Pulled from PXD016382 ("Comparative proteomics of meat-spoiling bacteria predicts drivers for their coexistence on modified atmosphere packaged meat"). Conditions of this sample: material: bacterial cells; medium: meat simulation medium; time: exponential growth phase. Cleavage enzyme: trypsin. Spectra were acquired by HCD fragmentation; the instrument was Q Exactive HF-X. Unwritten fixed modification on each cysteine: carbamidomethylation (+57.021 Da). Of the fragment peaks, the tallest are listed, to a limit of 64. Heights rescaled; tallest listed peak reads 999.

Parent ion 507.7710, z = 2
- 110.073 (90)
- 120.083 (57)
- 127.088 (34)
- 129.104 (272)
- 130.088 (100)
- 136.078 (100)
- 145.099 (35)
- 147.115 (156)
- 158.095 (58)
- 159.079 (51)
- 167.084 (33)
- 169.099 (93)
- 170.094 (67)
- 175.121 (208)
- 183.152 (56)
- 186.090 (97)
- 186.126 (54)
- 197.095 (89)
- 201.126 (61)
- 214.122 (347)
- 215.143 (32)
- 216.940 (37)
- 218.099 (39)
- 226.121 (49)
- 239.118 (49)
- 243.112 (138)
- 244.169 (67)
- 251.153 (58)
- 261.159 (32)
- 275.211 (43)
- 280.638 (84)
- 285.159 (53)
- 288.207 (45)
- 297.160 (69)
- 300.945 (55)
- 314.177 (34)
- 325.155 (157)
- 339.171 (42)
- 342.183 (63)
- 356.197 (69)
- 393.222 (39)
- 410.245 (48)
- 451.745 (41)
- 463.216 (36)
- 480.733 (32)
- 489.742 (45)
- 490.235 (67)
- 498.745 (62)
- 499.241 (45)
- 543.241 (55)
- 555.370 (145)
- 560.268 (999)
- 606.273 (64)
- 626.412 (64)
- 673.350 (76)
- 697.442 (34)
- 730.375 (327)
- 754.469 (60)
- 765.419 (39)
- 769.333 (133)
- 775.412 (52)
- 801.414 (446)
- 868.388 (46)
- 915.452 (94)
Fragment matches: {"175.121": "y1 +R", "463.216": "y4 +CGA", "560.268": "y5 +P", "280.638": "y5(2+)", "673.350": "y6 +L", "730.375": "y7 +G", "801.414": "y8 +A", "915.452": "y9 +N", "214.122": "b2 +VN", "285.159": "b3 +A", "342.183": "b4 +G", "158.095": "y1-NH3", "543.241": "y5-NH3", "197.095": "b2-NH3", "325.155": "b4-NH3", "186.126": "a2", "186.090": "int(NA)", "243.112": "int(NAG)", "356.197": "int(NAGL)"}
Rank 1: VNAGLPCGAR (confidence 99%)
Modifications: only the fixed ones; Elemental formula: C41H71N15O13S; Calculated monoisotopic mass: 1013.5076 Da; Precursor error: +19.5 ppm; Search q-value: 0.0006; Order not shown by the fragments: C7-A9